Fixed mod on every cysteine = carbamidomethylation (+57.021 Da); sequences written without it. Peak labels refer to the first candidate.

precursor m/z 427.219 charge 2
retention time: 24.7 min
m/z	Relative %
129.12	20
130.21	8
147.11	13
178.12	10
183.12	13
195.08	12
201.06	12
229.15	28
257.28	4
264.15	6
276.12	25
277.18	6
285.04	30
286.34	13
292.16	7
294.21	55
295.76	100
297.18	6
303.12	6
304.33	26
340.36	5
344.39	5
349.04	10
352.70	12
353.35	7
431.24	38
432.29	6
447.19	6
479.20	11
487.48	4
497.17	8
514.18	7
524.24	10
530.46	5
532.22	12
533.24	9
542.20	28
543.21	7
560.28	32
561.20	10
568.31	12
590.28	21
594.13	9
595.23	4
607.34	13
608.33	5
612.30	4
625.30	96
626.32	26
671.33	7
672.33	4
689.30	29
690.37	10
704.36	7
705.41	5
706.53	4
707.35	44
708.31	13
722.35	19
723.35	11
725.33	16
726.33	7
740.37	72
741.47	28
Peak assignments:
- y1, 147.11
- y2, 294.21
- y3, 431.24
- y4, 568.31
- y4++, 285.04
- y5, 625.30
- y6, 740.37
- b2, 229.15
- b5, 560.28
- b6, 707.35
- y1-H2O, 129.12
- y6-H2O, 722.35
- b5-H2O, 542.20
- b6-H2O, 689.30
- a2, 201.06
- y3 isotope, 432.29
- b5-H2O isotope, 543.21
- b5 isotope, 561.20
- y5 isotope, 626.32
- b6-H2O isotope, 690.37
- b6 isotope, 708.31
- y6 isotope, 741.47
Match: IDGHHFK 99%
Molecular formula: C39H56N12O10; Bond coverage: 6 of 6; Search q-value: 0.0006; Taxon: Bdellovibrio bacteriovorus; Measured neutral mass: 852.423 Da; Residues whose order the peaks leave open: none

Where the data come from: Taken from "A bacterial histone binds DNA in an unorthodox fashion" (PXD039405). Digestion: trypsin. The fragments were produced by CID. Fragment masses are of low resolution, good to about 0.5 m/z.